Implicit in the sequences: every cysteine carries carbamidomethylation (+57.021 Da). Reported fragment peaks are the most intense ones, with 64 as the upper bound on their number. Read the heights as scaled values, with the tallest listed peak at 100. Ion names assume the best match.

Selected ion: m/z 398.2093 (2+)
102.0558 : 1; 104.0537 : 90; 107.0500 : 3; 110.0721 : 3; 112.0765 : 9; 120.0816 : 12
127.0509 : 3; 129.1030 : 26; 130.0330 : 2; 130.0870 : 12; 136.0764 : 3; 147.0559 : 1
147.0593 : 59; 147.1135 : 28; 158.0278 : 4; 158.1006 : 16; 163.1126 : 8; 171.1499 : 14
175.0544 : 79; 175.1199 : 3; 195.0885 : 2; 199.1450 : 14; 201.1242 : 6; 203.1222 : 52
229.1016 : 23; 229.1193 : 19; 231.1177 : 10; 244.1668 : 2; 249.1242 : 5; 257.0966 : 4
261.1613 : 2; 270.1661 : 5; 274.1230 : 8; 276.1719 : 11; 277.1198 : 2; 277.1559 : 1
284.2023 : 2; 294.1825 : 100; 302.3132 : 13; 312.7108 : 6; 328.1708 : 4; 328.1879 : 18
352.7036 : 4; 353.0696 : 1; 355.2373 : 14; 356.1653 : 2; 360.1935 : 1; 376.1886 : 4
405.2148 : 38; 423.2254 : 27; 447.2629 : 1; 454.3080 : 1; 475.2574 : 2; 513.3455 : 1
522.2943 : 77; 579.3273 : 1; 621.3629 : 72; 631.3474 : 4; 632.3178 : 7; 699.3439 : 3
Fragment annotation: 147.1135 = y1, 294.1825 = y2, 423.2254 = y3, 522.2943 = y4, 274.1230 = b3, 129.1030 = y1-H2O, 130.0870 = y1-NH3, 276.1719 = y2-H2O, 277.1559 = y2-NH3, 405.2148 = y3-H2O, 201.1242 = int(VE-CO), 229.1193 = int(VE), 249.1242 = int(EF-CO), 277.1198 = int(EF), 376.1886 = int(VEF), 102.0558 = immonium E, 104.0537 = immonium M, 120.0816 = immonium F
Top candidate: AMAVEFK
Probability correct: 0.95
Monoisotopic mass: 794.3997 Da
Precursor mass error: +5.5 ppm
Cleavages seen: 4 of 6
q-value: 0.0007
Protein match: NTF2-related export protein 2 (NXT2, A6QNX3)
Location: 2-8
Observed mass: 794.404 Da
Order not fixed by the main ion series: A1-A3

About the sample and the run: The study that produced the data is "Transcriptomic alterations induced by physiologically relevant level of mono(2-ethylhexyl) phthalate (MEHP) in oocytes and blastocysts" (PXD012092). Organism(s): Bos taurus. Conditions of this sample: material: in vitro matured oocytes (pool of 200). For digestion, trypsin was used. Data were collected on Q Exactive.